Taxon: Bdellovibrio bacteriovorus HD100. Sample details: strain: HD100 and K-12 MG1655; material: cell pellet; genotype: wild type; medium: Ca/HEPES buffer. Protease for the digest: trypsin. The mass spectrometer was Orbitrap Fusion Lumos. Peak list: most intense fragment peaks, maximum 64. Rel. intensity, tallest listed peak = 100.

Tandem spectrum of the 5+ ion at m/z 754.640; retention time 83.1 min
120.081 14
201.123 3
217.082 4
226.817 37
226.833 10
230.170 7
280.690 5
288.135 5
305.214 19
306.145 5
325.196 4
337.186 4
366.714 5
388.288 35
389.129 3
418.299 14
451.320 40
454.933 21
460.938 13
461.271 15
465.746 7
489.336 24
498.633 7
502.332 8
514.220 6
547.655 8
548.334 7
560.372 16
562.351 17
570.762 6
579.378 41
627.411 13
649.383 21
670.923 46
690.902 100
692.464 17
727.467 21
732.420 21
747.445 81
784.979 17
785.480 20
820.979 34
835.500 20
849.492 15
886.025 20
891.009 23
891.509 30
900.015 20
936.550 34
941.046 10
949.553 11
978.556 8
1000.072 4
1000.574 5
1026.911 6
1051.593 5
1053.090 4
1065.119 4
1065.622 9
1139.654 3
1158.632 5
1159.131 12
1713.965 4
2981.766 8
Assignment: [TMTpro]-LAAGDTDK[TMTpro]LFGTVTTTDISK[TMTpro]ELQK[TMTpro]
Confidence in the match: firm
Formula: C143[13C]28H286N32[15N]8O52 | Theoretical neutral mass: 3768.1667 Da | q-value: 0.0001 | Protein match: Large ribosomal subunit protein bL9 (rplI, Q6MRP1) | Order not fixed by the main ion series: T6-K8, K20-E21
Fragment annotation: Imm-F at 120.081; internal TV at 201.123; internal DT at 217.082; internal FGT-H2O at 288.135; intact tag at 305.214; internal FGT at 306.145; internal GDTD at 389.129; b1 at 418.299; y1 at 451.320; b2 at 489.336; internal DK[TMTpro] at 548.334; b3 at 560.372; y2-NH3 at 562.351; y2 at 579.378; y5++ at 627.411; internal TDK[TMTpro] at 649.383; y6++ at 670.923; b8++ at 690.902; y3 at 692.464; y7++ at 727.467; b5 at 732.420; b9++ at 747.445; y8++ at 784.979; y8++ M+1 at 785.480; b10++ at 820.979; y9++ at 835.500; b11++ at 849.492; y10++ at 886.025; b12-H2O++ at 891.009; b12-H2O++ M+1 at 891.509; b12++ at 900.015; y11++ at 936.550; b13++ at 949.553; b14++ at 1000.072; b14++ M+1 at 1000.574; y20+++ at 1051.593; y14++ at 1065.119; y14++ M+1 at 1065.622; b17++ at 1158.632; b17++ M+1 at 1159.131